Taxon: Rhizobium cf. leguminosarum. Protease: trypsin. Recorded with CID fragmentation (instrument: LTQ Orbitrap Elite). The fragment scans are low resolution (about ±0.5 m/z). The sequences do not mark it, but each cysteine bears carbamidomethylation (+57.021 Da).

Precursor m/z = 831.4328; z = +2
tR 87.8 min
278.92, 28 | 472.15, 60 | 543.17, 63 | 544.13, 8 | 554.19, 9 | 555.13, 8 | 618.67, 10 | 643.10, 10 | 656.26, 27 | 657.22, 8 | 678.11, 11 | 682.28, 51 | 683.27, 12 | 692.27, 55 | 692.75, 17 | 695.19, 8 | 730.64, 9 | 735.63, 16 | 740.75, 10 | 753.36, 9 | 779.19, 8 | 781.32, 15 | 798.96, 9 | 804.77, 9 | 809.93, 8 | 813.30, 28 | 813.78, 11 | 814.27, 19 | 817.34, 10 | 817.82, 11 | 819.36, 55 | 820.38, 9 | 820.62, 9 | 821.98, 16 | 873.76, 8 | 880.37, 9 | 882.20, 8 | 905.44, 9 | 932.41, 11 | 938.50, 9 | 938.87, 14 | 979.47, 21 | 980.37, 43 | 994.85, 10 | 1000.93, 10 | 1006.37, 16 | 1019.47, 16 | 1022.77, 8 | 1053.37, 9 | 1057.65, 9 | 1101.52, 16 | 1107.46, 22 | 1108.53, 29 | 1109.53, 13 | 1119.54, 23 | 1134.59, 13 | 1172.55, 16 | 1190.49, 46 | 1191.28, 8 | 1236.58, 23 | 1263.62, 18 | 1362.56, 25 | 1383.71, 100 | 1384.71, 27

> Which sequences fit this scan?
WLVEDSIYLAPEAR (confident, 99%)

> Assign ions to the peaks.
472.15 [y(4)], 543.17 [y(5)], 544.13 [y(5) M+1], 643.10 [b(5)], 656.26 [y(6)], 657.22 [y(6) M+1], 682.28 [y(12)^2], 819.36 [y(7)], 820.38 [y(7) M+1], 932.41 [y(8)], 1006.37 [b(8)], 1019.47 [y(9)], 1101.52 [b(9)-H2O], 1119.54 [b(9)], 1134.59 [y(10)], 1172.55 [b(10)-H2O], 1190.49 [b(10)], 1263.62 [y(11)], 1362.56 [y(12)]

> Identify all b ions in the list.
b5, b8, b9 and b10.

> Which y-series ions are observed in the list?
y4, y5, y6, y7, y8, y9, y10, y11 and y12.